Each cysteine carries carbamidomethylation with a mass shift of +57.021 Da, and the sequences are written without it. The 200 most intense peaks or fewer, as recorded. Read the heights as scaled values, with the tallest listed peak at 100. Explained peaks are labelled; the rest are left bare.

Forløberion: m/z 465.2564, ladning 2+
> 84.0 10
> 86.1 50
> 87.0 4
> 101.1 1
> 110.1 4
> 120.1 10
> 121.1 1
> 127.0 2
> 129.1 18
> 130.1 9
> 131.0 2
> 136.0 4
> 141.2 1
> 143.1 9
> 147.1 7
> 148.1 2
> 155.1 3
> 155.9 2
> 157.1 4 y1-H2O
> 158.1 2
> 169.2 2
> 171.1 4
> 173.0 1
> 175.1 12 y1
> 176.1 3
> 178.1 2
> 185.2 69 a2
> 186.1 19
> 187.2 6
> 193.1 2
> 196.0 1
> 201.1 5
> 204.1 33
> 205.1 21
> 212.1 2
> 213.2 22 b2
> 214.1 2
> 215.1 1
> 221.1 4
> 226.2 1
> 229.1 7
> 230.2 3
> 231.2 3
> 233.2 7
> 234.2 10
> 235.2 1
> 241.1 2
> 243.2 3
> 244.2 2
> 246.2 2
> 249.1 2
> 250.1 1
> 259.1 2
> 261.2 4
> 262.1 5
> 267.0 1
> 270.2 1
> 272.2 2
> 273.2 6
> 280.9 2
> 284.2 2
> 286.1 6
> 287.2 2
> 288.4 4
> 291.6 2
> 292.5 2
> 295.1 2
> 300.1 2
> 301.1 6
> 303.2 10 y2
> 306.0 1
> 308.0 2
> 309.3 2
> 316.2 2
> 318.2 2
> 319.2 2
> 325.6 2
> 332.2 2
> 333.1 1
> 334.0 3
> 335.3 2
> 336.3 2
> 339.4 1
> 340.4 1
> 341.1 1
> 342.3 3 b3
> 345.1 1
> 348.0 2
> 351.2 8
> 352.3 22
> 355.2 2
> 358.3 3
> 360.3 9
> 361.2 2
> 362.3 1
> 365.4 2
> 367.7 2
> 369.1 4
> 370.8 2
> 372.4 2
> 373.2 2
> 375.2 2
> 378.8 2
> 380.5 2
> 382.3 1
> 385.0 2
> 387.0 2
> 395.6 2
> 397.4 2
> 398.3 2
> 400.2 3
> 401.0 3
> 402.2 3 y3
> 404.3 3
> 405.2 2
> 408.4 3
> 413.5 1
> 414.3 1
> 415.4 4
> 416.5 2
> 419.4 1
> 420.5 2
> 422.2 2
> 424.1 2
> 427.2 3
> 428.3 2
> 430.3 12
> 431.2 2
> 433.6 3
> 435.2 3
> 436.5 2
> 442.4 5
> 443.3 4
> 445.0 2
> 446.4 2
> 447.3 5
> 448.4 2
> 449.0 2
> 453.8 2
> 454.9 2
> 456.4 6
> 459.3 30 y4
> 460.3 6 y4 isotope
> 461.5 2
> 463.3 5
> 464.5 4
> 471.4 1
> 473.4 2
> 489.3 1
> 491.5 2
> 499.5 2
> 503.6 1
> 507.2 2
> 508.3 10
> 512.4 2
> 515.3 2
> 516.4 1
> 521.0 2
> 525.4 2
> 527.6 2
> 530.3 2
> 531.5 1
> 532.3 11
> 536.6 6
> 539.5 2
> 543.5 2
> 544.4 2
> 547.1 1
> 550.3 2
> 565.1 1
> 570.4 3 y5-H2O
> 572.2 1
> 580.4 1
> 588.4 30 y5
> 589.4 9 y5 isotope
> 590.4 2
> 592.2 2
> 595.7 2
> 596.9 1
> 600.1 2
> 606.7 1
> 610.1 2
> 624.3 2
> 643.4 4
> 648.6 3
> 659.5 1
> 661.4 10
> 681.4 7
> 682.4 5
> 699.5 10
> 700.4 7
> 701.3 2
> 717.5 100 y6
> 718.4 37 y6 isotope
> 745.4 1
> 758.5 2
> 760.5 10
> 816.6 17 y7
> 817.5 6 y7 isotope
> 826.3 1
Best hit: LVEEGVQR (99%)
Precursor error: +0.5 ppm | Intensity explained: 34% | Backbone bonds with an ion: 7 of 7 | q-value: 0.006 | Measured neutral mass: 928.498 Da | Order not fixed by the main ion series: none

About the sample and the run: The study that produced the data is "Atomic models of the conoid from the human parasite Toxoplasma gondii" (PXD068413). Origin (species): Toxoplasma gondii. Peptides were produced with trypsin as the protease. MS used: Orbitrap Eclipse. Fragment m/z values are accurate only to about 0.5.